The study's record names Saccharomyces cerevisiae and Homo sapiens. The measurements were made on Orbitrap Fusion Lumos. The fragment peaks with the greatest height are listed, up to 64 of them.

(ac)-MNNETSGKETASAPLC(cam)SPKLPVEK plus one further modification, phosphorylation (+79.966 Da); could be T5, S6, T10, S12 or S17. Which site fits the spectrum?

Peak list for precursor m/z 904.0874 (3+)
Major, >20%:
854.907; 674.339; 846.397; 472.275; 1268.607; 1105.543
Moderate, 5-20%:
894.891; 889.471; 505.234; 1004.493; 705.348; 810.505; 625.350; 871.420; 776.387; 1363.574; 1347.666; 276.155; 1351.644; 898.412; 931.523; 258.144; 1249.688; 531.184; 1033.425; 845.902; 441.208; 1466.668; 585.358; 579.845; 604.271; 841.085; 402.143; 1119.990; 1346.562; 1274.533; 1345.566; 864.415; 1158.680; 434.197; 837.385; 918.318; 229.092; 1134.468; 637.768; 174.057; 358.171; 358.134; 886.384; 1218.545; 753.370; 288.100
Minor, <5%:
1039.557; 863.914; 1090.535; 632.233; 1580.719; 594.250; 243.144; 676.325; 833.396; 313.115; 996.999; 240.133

It sits on S17: (ac)-MNNETSGKETASAPLC(cam)S(ph)PKLPVEK. Agreement with y11^2 at 674.339, y11 at 1347.666 and b13 at 1363.574 is found for S17 but not for S12. y11^2 at 674.339, y11 at 1347.666 and b13 at 1363.574: consistent with S17, not with T10. The assignment to S17 agrees with y11^2 at 674.339, y11 at 1347.666 and b13 at 1363.574, while the assignment to S6 does not.

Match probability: 99%
Marked peaks: 174.057 b1; 258.144 y2-18; 276.155 y2; 288.100 b2; 358.134 internal-NNE; 402.143 b3; 472.275 y4; 531.184 b4; 585.358 y5; 594.250 b11-18^2; 625.350 y11-98^2; 632.233 b5; 637.768 b12-18^2; 674.339 y11^2; 753.370 y13^2; 810.505 y7; 846.397 y23^3; 871.420 parent-98^3; 898.412 parent-17^3; 1033.425 b9; 1039.557 y9-98; 1090.535 y20^2; 1119.990 b20^2; 1134.468 b10; 1249.688 y11-98; 1274.533 b12-18; 1345.566 b13-18; 1346.562 b13-18 isotope; 1347.666 y11; 1363.574 b13